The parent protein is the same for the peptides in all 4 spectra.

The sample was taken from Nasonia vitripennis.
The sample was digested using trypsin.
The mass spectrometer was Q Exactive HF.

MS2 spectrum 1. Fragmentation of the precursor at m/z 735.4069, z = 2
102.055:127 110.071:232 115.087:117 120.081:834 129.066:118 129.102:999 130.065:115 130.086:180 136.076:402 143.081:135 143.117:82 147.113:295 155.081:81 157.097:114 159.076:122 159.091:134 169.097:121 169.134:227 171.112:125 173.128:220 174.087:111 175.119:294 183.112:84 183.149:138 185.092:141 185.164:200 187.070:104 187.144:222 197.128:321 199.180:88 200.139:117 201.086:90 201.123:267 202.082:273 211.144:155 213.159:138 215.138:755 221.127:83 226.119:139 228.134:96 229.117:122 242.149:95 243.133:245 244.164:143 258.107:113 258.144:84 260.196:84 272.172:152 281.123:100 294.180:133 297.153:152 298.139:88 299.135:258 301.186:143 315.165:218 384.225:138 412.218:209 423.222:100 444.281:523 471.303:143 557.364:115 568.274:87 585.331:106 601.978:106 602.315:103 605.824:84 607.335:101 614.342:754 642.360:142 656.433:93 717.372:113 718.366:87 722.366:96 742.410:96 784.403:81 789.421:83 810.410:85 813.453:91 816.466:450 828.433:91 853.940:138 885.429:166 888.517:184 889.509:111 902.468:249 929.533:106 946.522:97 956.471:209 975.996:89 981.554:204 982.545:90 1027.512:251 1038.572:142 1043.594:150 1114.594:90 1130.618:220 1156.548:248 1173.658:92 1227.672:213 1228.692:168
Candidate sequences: {"EIPSNIC[+57.0215]VLPSLK": "very high"}
Fragment assignments: y(1) 147.11; y(2) 260.20; y(4) 444.28; y(5) 557.36; y(6) 656.43; y(7) 816.47; y(9) 1043.59; y(10) 1130.62; y(11) 1227.67; y(11)²⁺ 614.34; b(2) 243.13; y(1)-H2O 129.10; y(1)-NH3 130.09; y(11)-NH3²⁺ 605.82; a(1) 102.06; a(2) 215.14; internal PSN-H2O 281.12; internal PSN 299.14; internal IPSN 412.22
Probable co-eluting peptide: NSLEAAYDAIEFK, charge 2, m/z 735.86; its peaks: b(2) 202.08; y(2) 294.18; b(3) 315.17; y(3) 423.22; y(6) 722.37; y(7) 885.43; y(8) 956.47; y(9) 1027.51; y(10) 1156.55

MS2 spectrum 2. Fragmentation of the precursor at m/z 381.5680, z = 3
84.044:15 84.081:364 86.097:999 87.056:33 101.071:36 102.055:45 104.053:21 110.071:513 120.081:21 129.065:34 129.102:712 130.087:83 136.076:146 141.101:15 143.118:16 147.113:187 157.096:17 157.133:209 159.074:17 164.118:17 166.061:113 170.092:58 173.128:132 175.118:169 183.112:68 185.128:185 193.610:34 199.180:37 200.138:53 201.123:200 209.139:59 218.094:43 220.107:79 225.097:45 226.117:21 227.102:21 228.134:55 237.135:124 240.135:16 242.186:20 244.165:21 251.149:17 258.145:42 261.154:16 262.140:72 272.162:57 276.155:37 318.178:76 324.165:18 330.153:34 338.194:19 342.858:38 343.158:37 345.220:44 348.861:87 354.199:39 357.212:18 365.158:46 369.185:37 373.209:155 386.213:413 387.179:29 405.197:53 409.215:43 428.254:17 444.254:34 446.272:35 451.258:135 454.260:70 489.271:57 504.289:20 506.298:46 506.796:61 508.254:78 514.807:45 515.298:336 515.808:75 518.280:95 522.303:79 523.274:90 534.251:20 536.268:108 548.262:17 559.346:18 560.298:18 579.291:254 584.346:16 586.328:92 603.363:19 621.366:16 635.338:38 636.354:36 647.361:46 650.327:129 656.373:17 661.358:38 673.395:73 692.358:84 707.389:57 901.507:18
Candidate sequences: {"LKDLNLKGNK": "very high"}
Fragment assignments: y(1) 147.11; y(2) 261.15; y(3) 318.18; y(4) 446.27; y(5) 559.35; y(6) 673.40; y(8) 901.51; y(8)²⁺ 451.26; y(9)²⁺ 515.30; b(2) 242.19; b(3) 357.21; b(5) 584.35; y(1)-H2O 129.10; y(1)-NH3 130.09; y(6)-NH3 656.37; y(9)-H2O²⁺ 506.30; y(9)-NH3²⁺ 506.80; internal DLN 343.16; Imm-K-NH3 84.08; Imm-L/I 86.10; Imm-N 87.06
Probable co-eluting peptide: VHSLALHPNR, charge 3, m/z 381.88; its peaks: y(1) 175.12; b(2) 237.14; b(3) 324.17; y(3) 386.21; y(4) 523.27; y(5) 636.35; y(6) 707.39

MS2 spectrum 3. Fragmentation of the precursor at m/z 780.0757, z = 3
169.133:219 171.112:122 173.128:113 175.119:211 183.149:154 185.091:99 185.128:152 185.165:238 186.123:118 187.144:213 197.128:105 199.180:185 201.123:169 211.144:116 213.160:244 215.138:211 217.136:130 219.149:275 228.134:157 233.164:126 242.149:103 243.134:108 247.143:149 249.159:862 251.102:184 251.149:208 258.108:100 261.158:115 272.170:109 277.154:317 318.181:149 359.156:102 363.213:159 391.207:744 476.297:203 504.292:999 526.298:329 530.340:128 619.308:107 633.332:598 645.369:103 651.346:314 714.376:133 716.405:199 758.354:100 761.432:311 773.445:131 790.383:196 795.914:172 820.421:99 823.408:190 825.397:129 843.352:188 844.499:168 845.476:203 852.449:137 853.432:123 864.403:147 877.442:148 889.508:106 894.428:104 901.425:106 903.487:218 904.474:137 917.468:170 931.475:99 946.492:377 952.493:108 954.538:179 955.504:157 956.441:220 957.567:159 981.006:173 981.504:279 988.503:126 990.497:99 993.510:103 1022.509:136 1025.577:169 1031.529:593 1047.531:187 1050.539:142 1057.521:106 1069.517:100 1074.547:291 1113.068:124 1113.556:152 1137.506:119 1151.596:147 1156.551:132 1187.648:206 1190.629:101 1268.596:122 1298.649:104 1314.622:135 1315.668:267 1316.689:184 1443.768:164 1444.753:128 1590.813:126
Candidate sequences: {"IYTGAELFQQLQTEADNLRK": "very high"}
Fragment assignments: y(4) 530.34; y(5) 645.37; y(6) 716.41; y(8) 946.49; y(9) 1074.55; y(10) 1187.65; y(12) 1443.77; y(13) 1590.81; y(13)²⁺ 795.91; y(14)²⁺ 852.45; y(16)²⁺ 952.49; y(17)²⁺ 981.01; y(18)²⁺ 1031.53; y(19)²⁺ 1113.07; b(2) 277.15; y(9)-NH3 1057.52; y(11)-NH3 1298.65; y(18)-H2O²⁺ 1022.51; b(8)-H2O 877.44; a(2) 249.16; internal GAE 258.11; internal QTE 359.16; y(17)²⁺ 13C 981.50

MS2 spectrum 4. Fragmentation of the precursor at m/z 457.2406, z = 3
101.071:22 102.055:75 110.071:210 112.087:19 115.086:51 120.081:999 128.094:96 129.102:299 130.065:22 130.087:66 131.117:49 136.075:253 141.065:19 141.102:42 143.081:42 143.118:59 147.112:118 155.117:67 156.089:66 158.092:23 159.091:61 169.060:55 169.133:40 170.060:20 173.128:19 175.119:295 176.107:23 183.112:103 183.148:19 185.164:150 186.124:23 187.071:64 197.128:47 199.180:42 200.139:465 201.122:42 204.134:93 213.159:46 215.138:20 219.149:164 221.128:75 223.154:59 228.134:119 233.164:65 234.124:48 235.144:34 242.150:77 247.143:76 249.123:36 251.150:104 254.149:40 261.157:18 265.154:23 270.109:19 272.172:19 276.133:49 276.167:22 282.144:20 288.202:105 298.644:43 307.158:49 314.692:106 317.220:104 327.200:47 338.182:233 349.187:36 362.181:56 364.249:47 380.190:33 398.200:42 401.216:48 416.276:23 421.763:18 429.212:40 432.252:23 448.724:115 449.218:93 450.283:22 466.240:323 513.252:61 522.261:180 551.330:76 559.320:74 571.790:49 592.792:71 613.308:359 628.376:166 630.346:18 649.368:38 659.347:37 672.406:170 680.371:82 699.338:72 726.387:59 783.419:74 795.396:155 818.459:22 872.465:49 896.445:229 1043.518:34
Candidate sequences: {"NLVFTDETFKR": "very high"}
Fragment assignments: y(1) 175.12; y(3) 450.28; y(4) 551.33; y(4)²⁺ 276.17; y(5) 680.37; y(6) 795.40; y(6)²⁺ 398.20; y(7) 896.45; y(7)²⁺ 448.72; y(8) 1043.52; y(8)²⁺ 522.26; y(9)²⁺ 571.79; b(2) 228.13; b(3) 327.20; y(1)-NH3 158.09; y(8)-H2O²⁺ 513.25; a(2) 200.14; Imm-E 102.06; Imm-R-NH3 112.09; Imm-F 120.08

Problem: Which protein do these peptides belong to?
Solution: B3/B4 tRNA-binding domain-containing protein (100122893, A0A7M7G709).

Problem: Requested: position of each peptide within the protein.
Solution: EIPSNICVLPSLK (172-184), LKDLNLKGNK (206-215), NLVFTDETFKR (313-323), IYTGAELFQQLQTEADNLRK (377-396).

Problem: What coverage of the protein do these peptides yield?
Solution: In residues: 54 of 529, or 10%.